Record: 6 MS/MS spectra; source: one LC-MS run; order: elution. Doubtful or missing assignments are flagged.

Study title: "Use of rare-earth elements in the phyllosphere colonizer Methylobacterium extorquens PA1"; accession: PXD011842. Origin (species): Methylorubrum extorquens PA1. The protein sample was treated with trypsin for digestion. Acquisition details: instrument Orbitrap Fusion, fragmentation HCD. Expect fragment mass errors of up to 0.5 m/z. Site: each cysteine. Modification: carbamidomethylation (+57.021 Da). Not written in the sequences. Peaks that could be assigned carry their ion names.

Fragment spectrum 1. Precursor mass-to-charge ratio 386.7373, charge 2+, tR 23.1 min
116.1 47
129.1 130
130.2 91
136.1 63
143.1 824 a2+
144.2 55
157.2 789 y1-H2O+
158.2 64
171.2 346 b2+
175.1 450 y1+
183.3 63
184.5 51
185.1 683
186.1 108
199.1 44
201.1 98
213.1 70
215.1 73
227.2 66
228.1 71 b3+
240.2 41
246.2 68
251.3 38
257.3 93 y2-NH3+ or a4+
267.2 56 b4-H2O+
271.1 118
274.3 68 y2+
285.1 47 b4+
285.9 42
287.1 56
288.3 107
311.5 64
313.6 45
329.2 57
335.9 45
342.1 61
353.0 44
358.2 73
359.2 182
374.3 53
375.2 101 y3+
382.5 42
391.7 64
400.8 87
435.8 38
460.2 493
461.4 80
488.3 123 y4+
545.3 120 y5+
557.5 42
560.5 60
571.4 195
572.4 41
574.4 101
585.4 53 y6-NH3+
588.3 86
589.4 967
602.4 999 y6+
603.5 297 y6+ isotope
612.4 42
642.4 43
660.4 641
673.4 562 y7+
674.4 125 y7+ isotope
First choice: VAGGLTVR
Estimated confidence: 98%
PTMs: none
Residues whose order the peaks leave open: none

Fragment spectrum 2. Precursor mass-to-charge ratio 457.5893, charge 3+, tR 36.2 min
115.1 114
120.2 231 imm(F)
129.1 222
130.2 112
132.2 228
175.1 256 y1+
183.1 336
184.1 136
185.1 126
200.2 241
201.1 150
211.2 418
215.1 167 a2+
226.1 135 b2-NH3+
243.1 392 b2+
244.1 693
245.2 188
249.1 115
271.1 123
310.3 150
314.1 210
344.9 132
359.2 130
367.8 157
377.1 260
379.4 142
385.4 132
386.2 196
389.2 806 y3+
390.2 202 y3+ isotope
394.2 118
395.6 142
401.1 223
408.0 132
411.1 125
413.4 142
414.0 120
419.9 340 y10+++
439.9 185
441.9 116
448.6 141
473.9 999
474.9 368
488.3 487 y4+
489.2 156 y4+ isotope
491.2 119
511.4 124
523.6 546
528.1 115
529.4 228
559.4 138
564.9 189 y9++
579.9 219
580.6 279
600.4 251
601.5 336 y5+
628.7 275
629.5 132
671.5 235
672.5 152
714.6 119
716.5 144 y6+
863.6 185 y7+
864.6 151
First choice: NQHKFDLVTLR
Estimated confidence: 98%
PTMs: none
Residues whose order the peaks leave open: H3-K4, T9-L10

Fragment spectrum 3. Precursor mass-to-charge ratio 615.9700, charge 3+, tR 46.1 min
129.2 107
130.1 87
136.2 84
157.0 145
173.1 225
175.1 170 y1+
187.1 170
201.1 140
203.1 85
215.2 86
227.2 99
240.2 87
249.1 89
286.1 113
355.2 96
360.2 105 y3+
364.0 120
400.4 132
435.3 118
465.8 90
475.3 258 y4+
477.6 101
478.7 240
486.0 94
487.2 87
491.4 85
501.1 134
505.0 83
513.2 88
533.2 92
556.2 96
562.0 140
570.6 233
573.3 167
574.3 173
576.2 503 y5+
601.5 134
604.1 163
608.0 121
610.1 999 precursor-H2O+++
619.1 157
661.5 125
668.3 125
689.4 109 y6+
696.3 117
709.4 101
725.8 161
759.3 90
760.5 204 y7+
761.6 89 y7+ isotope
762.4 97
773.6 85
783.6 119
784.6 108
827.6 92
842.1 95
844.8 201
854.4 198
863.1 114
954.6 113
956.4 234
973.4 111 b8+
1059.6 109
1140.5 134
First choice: QSDEREVEIALTDQGR
Estimated confidence: 98%
PTMs: none
Residues whose order the peaks leave open: Q1-E8, Q14-G15

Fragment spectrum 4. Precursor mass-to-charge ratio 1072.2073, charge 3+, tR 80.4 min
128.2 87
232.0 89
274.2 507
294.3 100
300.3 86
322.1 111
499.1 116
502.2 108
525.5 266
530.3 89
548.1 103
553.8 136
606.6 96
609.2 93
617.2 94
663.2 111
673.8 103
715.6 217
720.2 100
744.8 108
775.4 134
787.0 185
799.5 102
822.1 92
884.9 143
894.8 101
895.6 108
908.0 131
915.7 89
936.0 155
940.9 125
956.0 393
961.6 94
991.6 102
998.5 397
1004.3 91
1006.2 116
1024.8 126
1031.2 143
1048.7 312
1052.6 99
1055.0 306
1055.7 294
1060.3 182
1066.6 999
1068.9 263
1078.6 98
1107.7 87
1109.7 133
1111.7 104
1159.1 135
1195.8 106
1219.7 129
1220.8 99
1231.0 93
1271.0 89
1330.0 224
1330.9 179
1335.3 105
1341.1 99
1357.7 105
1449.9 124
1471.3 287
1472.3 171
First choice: unknown

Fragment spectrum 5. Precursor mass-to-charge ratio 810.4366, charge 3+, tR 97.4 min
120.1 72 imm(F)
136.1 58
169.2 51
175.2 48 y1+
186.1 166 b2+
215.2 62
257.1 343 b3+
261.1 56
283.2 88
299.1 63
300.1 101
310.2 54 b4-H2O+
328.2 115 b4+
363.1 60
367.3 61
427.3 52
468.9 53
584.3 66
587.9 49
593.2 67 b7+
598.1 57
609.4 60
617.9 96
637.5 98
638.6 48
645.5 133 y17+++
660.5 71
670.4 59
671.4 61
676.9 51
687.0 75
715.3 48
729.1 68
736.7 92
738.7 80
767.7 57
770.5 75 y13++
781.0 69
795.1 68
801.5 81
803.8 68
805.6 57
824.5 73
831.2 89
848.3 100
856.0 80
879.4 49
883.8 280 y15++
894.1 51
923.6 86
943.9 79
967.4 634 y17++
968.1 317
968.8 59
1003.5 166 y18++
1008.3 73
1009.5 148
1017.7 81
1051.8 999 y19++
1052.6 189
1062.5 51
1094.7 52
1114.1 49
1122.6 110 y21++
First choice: GQAAPAPAPERPNPFDLLVEALR
Estimated confidence: 90%
PTMs: none
Residues whose order the peaks leave open: G1-Q2, P9-E10, R11-L22

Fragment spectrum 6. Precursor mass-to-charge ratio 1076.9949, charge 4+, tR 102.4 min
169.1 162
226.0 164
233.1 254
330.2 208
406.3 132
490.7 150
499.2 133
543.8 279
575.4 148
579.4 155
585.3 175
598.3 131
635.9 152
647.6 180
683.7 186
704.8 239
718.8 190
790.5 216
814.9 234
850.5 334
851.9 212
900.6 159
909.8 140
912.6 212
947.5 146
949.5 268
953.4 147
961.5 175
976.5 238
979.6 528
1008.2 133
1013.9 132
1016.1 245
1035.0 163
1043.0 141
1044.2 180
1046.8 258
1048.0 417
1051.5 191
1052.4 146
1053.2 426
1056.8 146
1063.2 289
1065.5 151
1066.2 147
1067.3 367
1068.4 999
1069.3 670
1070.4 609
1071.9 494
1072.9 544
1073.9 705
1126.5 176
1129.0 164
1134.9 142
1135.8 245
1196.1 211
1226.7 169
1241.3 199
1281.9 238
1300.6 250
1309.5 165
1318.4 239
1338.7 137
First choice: unidentified